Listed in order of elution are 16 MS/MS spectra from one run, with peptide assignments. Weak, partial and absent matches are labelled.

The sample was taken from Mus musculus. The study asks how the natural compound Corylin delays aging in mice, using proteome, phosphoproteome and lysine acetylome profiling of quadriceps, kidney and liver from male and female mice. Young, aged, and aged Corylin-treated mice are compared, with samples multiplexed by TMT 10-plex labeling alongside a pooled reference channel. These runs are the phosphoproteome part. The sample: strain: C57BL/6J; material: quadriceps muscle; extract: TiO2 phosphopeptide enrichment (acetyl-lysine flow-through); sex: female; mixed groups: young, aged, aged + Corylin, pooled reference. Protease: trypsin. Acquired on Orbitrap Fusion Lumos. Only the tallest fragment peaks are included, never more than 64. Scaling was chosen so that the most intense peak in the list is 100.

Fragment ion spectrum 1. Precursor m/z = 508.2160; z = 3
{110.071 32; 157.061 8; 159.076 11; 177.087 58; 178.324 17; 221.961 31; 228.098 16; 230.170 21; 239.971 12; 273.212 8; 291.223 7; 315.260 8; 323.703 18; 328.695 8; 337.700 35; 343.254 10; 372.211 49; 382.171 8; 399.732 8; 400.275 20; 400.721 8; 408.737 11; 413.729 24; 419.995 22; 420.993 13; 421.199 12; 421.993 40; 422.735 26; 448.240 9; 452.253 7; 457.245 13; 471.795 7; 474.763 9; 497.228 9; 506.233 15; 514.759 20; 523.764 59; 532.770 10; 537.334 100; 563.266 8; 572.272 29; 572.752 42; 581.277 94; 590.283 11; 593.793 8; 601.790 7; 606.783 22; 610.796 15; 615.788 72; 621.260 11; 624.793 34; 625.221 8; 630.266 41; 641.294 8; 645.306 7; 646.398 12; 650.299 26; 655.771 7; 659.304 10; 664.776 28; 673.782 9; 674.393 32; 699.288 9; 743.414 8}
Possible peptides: {"[+229.1629]-IGHHS[+79.9663]TSDDSSA": "almost certain, 98%"}
Formula: C55[13C]4H93N17[15N]O27P
Bonds covered: 8 of 11
Observed mass: 1521.626 Da
Peak identities: immonium H 110.071, y2-H2O 159.076, y2 177.087, whole tag 230.170, a1 315.260, b4-H2O^2+ 328.695, b4^2+ 337.700, b1 343.254, b5-H3PO4^2+ 372.211, b2 400.275, b5^2+ 421.199, b6-H3PO4^2+ 422.735, b7-H2O^2+ 506.233, b8-H3PO4^2+ 523.764, b3 537.334, b8^2+ 572.752, b9-H3PO4^2+ 581.277, b9-H2O^2+ 621.260, b10-H3PO4^2+ 624.793, b9^2+ 630.266, a4 646.398, b10-H2O^2+ 664.776, b10^2+ 673.782, b4 674.393, b5-H3PO4 743.414

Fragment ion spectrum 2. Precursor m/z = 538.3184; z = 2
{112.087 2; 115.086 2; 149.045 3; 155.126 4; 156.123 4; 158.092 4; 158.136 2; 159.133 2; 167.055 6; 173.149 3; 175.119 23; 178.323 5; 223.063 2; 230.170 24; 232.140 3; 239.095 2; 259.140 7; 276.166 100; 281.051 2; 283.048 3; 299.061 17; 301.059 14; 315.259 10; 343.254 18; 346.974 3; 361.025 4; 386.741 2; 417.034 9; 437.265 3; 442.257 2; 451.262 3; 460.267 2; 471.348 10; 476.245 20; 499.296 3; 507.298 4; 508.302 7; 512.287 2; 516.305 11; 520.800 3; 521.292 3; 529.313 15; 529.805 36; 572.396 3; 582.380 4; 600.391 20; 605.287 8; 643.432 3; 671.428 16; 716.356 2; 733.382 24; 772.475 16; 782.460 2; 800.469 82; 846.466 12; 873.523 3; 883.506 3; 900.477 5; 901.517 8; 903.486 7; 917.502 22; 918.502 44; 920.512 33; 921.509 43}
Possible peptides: {"LK[+229.1629]EAETR": "highly likely, 90%"}
Formula: C43[13C]4H83N12[15N]O15
Bonds covered: 5 of 6
Observed mass: 1074.622 Da
Peak identities: immonium R-NH3 112.087, y1-NH3 158.092, y1 175.119, whole tag 230.170, y2-NH3 259.140, y2 276.166, b6-H2O^2+ 442.257, b6^2+ 451.262, b2 471.348, y4 476.245, precursor-H2O^2+ 529.313, precursor-NH3^2+ 529.805, a3 572.396, b3-H2O 582.380, b3 600.391, y5 605.287, a4 643.432, b4 671.428, a5 772.475, b5-H2O 782.460, b5 800.469, a6 873.523, b6-H2O 883.506, b6 901.517

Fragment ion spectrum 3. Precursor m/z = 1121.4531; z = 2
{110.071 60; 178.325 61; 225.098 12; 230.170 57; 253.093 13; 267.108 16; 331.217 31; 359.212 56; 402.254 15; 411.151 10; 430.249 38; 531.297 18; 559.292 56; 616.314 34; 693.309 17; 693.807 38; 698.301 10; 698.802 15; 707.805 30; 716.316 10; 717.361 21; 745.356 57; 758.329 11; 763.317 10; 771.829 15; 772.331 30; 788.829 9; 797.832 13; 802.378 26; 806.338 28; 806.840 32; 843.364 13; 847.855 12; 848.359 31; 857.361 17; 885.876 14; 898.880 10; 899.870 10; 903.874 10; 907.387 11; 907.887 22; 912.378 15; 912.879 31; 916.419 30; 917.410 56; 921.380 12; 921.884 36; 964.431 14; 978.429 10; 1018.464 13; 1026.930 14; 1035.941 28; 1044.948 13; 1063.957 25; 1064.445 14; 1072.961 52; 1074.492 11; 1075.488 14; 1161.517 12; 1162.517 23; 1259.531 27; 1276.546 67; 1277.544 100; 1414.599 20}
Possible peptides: {"[+229.1629]-EAEGEGNTGSDHQS[+79.9663]TELDG": "about even, 60%", "[+229.1629]-EAEGEGNTGSDHQST[+79.9663]ELDG": "less likely, 35%"}
The site of the modification is ambiguous.
Observed mass: 2240.892 Da
Peak identities (first sequence): immonium H 110.071, whole tag 230.170, a1 331.217, b1 359.212, a2 402.254, b2 430.249, a3 531.297, b3 559.292, b4 616.314, b12-H2O^2+ 698.301, b12-H2O^2+ 13C 698.802, a5 717.361, b5 745.356, b6 802.378, b7 916.419, b9 1074.492, b9 13C 1075.488, b10 1161.517, b11-NH3 1259.531, b11 1276.546, b11 13C 1277.544

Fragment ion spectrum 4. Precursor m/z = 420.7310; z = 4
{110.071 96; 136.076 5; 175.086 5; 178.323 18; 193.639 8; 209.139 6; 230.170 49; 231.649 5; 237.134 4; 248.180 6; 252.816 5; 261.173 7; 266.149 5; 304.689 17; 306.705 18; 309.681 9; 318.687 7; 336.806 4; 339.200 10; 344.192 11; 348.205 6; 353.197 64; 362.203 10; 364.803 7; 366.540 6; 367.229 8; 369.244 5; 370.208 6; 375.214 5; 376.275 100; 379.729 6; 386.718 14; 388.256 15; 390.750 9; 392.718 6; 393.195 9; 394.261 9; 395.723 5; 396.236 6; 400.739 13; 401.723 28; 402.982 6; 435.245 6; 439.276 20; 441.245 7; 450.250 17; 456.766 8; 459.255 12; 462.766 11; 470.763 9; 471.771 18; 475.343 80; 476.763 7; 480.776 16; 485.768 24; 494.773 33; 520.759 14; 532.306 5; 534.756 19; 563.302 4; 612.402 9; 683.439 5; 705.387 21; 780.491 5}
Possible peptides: {"[+229.1629]-RYSS[+79.9663]PPAHVK[+229.1629]": "more likely than not, 80%", "[+229.1629]-RYS[+79.9663]SPPAHVK[+229.1629]": "less likely, 15%"}
The site of the modification is ambiguous.
Observed mass: 1678.895 Da
Peak identities (first sequence): immonium H 110.071, immonium Y 136.076, b1^2+ 193.639, int(HV-CO) 209.139, whole tag 230.170, int(HV) 237.134, int(PPA) 266.149, y3^2+ 306.705, b3-H2O^2+ 309.681, b3^2+ 318.687, b4-H3PO4^2+ 353.197, y1 376.275, y5^2+ 390.750, precursor-H3PO4^4+ 396.236, b5-H3PO4^2+ 401.723, y6^2+ 439.276, b6-H3PO4^2+ 450.250, y2 475.343, b7-H3PO4^2+ 485.768, b2-NH3 532.306, b7^2+ 534.756, y3 612.402, y4 683.439, b4-H3PO4 705.387, y5 780.491

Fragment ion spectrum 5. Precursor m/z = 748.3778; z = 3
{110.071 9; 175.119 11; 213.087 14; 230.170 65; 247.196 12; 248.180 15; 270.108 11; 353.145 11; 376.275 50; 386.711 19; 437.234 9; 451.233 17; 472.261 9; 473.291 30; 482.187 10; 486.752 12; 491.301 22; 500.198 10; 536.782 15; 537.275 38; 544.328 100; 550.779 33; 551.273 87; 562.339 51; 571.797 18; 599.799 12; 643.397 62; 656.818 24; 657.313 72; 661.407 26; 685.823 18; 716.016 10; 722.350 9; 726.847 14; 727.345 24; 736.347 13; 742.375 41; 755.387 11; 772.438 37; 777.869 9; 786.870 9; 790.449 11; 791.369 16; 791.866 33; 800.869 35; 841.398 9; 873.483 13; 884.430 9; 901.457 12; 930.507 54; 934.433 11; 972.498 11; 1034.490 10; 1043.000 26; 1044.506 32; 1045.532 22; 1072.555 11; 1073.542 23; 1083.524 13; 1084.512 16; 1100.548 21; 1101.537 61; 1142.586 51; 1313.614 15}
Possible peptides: no peptide assigned
Observed mass: 2242.112 Da

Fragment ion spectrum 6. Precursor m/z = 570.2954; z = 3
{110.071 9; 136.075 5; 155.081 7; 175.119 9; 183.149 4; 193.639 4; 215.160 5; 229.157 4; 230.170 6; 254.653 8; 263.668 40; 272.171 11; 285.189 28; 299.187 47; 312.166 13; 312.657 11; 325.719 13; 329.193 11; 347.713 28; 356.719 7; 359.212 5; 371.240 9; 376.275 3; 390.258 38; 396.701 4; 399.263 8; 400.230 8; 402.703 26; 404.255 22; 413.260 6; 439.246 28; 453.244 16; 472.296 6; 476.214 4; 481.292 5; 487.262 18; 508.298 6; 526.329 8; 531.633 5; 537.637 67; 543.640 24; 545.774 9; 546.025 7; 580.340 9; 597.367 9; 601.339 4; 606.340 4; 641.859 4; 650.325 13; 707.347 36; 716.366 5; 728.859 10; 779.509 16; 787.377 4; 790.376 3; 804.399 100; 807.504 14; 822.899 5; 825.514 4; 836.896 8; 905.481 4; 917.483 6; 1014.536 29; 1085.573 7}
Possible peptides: not identified
Observed mass: 1707.864 Da

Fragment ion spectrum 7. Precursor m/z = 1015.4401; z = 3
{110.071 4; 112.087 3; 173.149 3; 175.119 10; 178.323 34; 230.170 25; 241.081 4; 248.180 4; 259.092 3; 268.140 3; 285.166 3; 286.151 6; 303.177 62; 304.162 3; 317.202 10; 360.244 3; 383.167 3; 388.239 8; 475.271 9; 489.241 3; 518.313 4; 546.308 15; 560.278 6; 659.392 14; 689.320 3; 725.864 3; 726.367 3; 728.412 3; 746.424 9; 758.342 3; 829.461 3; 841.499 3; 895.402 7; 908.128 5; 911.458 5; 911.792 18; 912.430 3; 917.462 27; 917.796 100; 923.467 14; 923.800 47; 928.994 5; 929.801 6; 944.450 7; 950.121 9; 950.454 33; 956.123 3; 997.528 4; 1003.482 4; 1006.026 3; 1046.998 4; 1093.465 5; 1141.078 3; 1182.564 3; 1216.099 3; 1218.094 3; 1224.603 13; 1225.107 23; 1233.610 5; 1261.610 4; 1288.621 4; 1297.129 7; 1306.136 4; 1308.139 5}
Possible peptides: {"[+229.1629]-SASALSIS[+79.9663]GGEEK[+229.1629]S[+79.9663]EHS[+79.9663]EAADQR": "highly likely, 85%"}
Formula: C109[13C]8H195N32[15N]2O54P3
Bonds covered: 11 of 22
Observed mass: 3043.298 Da
Peak identities: immonium H 110.071, immonium R-NH3 112.087, y1 175.119, whole tag 230.170, y2-H2O 285.166, y2-NH3 286.151, y2 303.177, b1 317.202, a2 360.244, b2 388.239, b3 475.271, y4 489.241, a4 518.313, b4 546.308, y5 560.278, b5 659.392, y6 689.320, b6-H2O 728.412, b6 746.424, y7-H3PO4 758.342, b13-H3PO4^2+ 829.461, b7-H2O 841.499, y8-H3PO4 895.402

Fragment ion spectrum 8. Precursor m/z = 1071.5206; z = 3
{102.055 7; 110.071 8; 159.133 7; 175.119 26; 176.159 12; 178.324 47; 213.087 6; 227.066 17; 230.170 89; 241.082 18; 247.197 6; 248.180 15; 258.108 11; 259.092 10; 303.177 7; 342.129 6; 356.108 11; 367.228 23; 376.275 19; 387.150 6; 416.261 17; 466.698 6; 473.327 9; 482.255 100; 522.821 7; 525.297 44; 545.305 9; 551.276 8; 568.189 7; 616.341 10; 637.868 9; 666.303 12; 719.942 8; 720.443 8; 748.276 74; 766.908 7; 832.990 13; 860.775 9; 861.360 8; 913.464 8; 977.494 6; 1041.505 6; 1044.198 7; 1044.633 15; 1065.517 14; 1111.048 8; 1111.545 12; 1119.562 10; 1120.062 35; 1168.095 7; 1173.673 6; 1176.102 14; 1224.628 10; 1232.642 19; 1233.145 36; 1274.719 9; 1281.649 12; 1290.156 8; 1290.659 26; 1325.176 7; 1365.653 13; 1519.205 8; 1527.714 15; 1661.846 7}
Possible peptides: {"[+229.1629]-HDC[+45.9877]DLLREQYEEETEAK[+229.1629]AELQR with an M+3 precursor": "almost certain, 98%"}
Formula: C129[13C]8H219N35[15N]2O47S2
Bonds covered: 17 of 21
Observed mass: 3211.540 Da (M+3 peak)
Peak identities: immonium E 102.055, immonium H 110.071, y1 175.119, whole tag 230.170, y2 303.177, b1 367.228, y3 416.261, b2 482.255, y7^2+ 522.821, y4 545.305, y5 616.341, y9^2+ 637.868, y11^2+ 766.908, y15^2+ 1041.505, y7 1044.633, y16-NH3^2+ 1111.048, y16-NH3^2+ 13C 1111.545, y16^2+ 1119.562, y16^2+ 13C 1120.062, y8 1173.673, y17^2+ 1176.102, y18^2+ 1232.642, y18^2+ 13C 1233.145, y9 1274.719, y19-NH3^2+ 1281.649, y19^2+ 1290.156, y19^2+ 13C 1290.659, y12 1661.846

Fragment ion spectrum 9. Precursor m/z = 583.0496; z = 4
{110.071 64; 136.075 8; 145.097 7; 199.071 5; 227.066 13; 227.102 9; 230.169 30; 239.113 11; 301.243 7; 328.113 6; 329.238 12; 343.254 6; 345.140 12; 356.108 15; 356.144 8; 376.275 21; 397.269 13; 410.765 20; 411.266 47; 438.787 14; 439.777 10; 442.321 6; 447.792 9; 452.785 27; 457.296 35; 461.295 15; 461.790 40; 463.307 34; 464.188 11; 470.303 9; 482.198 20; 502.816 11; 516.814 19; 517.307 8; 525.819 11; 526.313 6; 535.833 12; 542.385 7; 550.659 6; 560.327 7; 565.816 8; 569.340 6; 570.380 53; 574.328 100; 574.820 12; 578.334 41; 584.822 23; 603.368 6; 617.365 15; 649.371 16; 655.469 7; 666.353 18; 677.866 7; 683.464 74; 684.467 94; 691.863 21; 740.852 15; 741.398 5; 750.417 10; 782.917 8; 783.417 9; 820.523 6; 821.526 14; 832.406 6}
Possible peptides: {"[+229.1629]-IVS[+79.9663]SK[+229.1629]DYC[+45.9877]VTANSK[+229.1629] with an M+1 precursor": "less likely, 20%", "[+229.1629]-IVSS[+79.9663]K[+229.1629]DYC[+45.9877]VTANSK[+229.1629] with an M+1 precursor": "less likely, 10%"}
The site of the modification is ambiguous.
Observed mass: 2328.169 Da (M+1 peak)
Peak identities (first sequence): immonium Y 136.075, whole tag 230.169, b1 343.254, y1 376.275, b2 442.321, y2 463.307, b6-H3PO4^2+ 535.833, y3-NH3 560.327, b6^2+ 584.822, b7-H3PO4^2+ 617.365, b7^2+ 666.353, b8-H3PO4^2+ 691.863, b8^2+ 740.852, b9-H3PO4^2+ 741.398

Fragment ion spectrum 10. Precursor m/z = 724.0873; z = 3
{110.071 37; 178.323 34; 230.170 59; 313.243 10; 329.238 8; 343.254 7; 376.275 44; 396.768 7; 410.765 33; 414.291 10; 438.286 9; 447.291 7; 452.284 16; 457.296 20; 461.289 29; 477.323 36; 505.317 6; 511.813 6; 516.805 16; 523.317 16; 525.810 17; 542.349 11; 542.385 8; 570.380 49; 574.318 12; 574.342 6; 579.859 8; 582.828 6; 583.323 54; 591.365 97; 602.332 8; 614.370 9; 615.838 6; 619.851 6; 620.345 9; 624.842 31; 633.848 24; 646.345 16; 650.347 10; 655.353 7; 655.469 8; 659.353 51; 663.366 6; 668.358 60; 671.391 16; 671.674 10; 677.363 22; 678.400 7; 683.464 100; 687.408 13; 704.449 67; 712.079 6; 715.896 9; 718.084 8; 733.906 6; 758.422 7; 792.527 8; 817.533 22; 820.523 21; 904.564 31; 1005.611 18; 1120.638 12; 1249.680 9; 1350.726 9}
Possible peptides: no peptide assigned
Observed mass: 2169.240 Da

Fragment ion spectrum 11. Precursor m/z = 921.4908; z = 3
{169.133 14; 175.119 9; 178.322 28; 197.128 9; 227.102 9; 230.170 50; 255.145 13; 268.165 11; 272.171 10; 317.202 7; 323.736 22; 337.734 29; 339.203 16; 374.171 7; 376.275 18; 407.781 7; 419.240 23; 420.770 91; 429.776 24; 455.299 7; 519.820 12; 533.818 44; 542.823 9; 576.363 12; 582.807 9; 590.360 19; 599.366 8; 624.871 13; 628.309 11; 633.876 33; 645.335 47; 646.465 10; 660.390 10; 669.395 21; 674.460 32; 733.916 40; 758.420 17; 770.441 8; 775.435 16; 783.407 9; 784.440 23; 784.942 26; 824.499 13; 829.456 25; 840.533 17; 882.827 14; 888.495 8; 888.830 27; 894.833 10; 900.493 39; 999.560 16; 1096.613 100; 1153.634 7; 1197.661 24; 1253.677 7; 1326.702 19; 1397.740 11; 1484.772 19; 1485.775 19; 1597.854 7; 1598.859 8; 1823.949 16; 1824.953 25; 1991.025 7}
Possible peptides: {"[+229.1629]-SK[+229.1629]PS[+79.9663]PQ[+0.9840]LSAETPVAALPEFPR with an M+1 precursor": "highly likely, 90%"}
Formula: C116[13C]8H200N27[15N]2O39P
Bonds covered: 17 of 20
Observed mass: 2761.451 Da (M+1 peak)
Peak identities: int(PV-CO) 169.133, y1 175.119, int(PV) 197.128, int(PQ[+0.9840]) 227.102, whole tag 230.170, y2-NH3 255.145, int(PVA) 268.165, y2 272.171, b1 317.202, b2^2+ 337.734, int(PVAA) 339.203, int(PEF) 374.171, y3 419.240, b4-H3PO4^2+ 420.770, b6-H3PO4^2+ 533.818, b6^2+ 582.807, b7-H3PO4^2+ 590.360, y5-NH3 628.309, b8-H3PO4^2+ 633.876, y5 645.335, a2 646.465, b9-H3PO4^2+ 669.395, b2 674.460, b10-H3PO4^2+ 733.916, y6 758.420, b11-H3PO4^2+ 784.440, b11-H3PO4^2+ 13C 784.942, y7 829.456, b4-H3PO4 840.533, precursor-H3PO4^3+ 888.495, precursor-H3PO4^3+ 13C 888.830, y8 900.493, y9 999.560, y10 1096.613, y11 1197.661, y12 1326.702, y13 1397.740, y14 1484.772, y14 13C 1485.775, y15 1597.854, y15 13C 1598.859, y17 1823.949, y17 13C 1824.953

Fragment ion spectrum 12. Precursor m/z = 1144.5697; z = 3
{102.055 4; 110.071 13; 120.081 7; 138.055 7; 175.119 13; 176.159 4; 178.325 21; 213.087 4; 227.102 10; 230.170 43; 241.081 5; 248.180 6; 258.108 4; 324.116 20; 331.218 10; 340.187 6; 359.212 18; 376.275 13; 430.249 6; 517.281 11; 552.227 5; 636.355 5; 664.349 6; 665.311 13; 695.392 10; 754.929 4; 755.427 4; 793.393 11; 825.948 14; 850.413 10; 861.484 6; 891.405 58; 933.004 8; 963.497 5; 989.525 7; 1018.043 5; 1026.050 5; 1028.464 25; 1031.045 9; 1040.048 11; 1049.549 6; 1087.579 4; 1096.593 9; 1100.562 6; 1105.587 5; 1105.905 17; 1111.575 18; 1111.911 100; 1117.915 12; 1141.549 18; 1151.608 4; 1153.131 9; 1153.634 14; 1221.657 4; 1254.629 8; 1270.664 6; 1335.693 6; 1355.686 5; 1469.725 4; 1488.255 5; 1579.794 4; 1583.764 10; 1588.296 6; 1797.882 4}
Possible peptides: {"[+229.1629]-EASFEGIS[+79.9663]K[+229.1629]FNVNNTILHPEIVEC[+45.9877]R with an M+1 precursor": "almost certain, 99%"}
Formula: C142[13C]8H239N36[15N]2O47PS2
Bonds covered: 18 of 24
Observed mass: 3430.687 Da (M+1 peak)
Peak identities: immonium E 102.055, immonium H 110.071, immonium F 120.081, y1 175.119, int(PE) 227.102, whole tag 230.170, y2 324.116, a1 331.218, int(PEI) 340.187, b1 359.212, b2 430.249, b3 517.281, y4 552.227, a4 636.355, b4 664.349, y5 665.311, b9-H3PO4^2+ 695.392, b5 793.393, b11-H3PO4^2+ 825.948, b6 850.413, y7 891.405, b7 963.497, b14-H3PO4^2+ 989.525, y8 1028.464, b15-H3PO4^2+ 1040.048, b16-H3PO4^2+ 1096.593, precursor-H3PO4^3+ 1111.575, precursor-H3PO4^3+ 13C 1111.911, y9 1141.549, b17-H3PO4^2+ 1153.131, b17-H3PO4^2+ 13C 1153.634, b18-H3PO4^2+ 1221.657, y10 1254.629, y11 1355.686, y12 1469.725, b24-H3PO4^2+ 1579.794, y13 1583.764

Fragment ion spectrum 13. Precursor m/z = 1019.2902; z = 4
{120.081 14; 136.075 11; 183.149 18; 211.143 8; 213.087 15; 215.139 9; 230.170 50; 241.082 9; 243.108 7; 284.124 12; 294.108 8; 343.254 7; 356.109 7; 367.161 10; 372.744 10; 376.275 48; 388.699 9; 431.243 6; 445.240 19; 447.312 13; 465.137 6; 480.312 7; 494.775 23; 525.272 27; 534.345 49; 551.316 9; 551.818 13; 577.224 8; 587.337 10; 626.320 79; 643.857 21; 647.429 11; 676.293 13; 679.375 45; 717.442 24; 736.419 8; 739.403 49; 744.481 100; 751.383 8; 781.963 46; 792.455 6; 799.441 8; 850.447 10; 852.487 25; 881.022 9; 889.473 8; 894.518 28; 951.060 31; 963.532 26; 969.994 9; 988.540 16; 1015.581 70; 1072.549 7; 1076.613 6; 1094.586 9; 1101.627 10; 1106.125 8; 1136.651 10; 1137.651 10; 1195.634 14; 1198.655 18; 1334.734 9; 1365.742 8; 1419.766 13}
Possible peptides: {"[+229.1629]-EAFSSVIIK[+229.1629]EPQIEPT[+79.9663]ADLTGITNQLITC[+45.9877]K[+229.1629] with an M+1 precursor": "highly likely, 85%", "[+229.1629]-EAFSSVIIK[+229.1629]EPQIEPTADLT[+79.9663]GITNQLITC[+45.9877]K[+229.1629] with an M+1 precursor": "less likely, 10%"}
The site of the modification is ambiguous.
Formula: C169[13C]12H302N38[15N]3O57PS2
Bonds covered: 17 of 29
Observed mass: 4073.132 Da (M+1 peak)
Peak identities (first sequence): immonium F 120.081, int(LT) 215.139, whole tag 230.170, int(NQ) 243.108, y1 376.275, int(PT[+79.9663]AD) 465.137, y2 525.272, y3 626.320, b9^2+ 717.442, y4 739.403, b5 751.383, b10^2+ 781.963, b6 850.447, y5 852.487, b12^2+ 894.518, b13^2+ 951.060, b7 963.532, b14^2+ 1015.581, b8 1076.613, y7 1094.586, y8 1195.634, b18-H3PO4^2+ 1198.655, y10 1365.742

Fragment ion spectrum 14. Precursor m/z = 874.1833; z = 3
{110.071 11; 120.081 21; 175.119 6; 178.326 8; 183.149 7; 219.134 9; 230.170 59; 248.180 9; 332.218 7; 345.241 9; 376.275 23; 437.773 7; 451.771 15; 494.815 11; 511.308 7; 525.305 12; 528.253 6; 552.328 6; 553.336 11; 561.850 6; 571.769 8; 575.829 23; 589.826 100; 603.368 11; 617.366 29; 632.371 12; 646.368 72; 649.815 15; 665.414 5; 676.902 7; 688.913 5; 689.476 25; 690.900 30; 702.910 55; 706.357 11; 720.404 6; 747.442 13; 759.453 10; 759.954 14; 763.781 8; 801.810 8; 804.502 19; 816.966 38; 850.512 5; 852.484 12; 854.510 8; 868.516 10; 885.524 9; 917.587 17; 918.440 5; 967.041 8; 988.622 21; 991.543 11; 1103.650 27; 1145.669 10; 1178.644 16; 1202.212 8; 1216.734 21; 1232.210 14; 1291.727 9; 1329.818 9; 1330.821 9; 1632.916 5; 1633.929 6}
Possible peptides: not identified
Observed mass: 2619.528 Da

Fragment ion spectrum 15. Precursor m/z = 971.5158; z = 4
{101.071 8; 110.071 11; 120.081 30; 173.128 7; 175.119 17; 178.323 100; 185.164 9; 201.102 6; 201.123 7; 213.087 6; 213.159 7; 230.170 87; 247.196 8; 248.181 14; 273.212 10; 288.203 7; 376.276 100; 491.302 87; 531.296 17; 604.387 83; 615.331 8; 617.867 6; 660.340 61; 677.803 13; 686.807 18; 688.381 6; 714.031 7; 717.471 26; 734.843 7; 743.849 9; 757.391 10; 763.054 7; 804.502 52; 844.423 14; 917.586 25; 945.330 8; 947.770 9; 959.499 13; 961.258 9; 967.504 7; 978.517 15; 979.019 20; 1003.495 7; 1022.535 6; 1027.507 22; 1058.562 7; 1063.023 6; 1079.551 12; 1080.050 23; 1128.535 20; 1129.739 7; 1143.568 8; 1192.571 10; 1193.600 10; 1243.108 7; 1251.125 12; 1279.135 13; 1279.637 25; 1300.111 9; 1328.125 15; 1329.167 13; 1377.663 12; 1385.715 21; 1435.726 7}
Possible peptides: {"[+229.1629]-ATEEPSGT[+79.9663]GSDELIK[+229.1629]SDQVN[+0.9840]GVLVLSLLDK[+229.1629]": "highly likely, 85%"}
Formula: C157[13C]12H284N36[15N]3O61P
Bonds covered: 15 of 29
Observed mass: 3882.034 Da
Peak identities: immonium Q 101.071, int(LS-CO) 173.128, int(VL-CO) 185.164, int(LS) 201.123, int(VL) 213.159, whole tag 230.170, a1 273.212, y1 376.276, y2 491.302, b3 531.296, y3 604.387, b4 660.340, int(K[+229.1629]SDQ) 688.381, y4 717.471, b5 757.391, y5 804.502, b6 844.423, y6 917.586, b15-H3PO4^2+ 978.517, b15-H3PO4^2+ 13C 979.019, b15^2+ 1027.507, b17-H3PO4^2+ 1079.551, b17-H3PO4^2+ 13C 1080.050, b17^2+ 1128.535, y8 1129.739, b18^2+ 1192.571, b21-H3PO4^2+ 1279.135, b21-H3PO4^2+ 13C 1279.637, b21^2+ 1328.125, b22^2+ 1377.663

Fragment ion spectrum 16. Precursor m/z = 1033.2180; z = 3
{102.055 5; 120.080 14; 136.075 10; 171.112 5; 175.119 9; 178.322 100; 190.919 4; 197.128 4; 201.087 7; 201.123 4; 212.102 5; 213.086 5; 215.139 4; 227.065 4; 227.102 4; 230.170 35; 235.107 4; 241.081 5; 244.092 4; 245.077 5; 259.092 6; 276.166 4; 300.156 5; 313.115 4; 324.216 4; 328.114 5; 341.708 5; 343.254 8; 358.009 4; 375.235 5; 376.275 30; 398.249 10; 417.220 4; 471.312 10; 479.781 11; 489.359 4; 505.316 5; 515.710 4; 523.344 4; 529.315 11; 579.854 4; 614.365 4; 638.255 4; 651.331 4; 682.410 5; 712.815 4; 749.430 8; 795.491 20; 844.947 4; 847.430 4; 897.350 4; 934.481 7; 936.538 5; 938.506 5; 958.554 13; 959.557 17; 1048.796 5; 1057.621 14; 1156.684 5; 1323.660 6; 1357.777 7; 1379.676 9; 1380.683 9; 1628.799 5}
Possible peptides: {"[+229.1629]-LQPNLYVVAELFTGSEELDNIFVTR with an M+1 precursor": "almost certain, 99%"}
Formula: C139[13C]4H223N32[15N]O43
Bonds covered: 12 of 24
Observed mass: 3096.632 Da (M+1 peak)
Peak identities: immonium E 102.055, immonium F 120.080, immonium Y 136.075, y1 175.119, whole tag 230.170, y2 276.166, int(VAE) 300.156, b1 343.254, y3 375.235, b2 471.312, b4 682.410, y6 749.430, b5 795.491, y7-NH3 847.430, b6 958.554, b6 13C 959.557, b7 1057.621, b8 1156.684, y12 1379.676, y12 13C 1380.683